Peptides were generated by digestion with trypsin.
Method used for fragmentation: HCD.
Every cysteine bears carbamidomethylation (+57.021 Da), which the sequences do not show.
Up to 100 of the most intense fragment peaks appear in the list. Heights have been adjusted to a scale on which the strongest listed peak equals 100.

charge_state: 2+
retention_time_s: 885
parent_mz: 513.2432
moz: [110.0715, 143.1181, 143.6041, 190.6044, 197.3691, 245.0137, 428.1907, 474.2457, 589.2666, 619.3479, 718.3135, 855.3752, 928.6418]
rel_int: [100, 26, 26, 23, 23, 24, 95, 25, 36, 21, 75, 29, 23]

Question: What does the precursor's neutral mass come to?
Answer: 1024.472 Da; that is (m/z − 1.00728) times 2.

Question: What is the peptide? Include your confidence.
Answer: GIHEDNANR
Reliability: confident

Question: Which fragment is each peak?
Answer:
110.0715,imm. H
143.1181,a2
428.1907,y7²⁺
474.2457,y4
589.2666,y5
718.3135,y6
855.3752,y7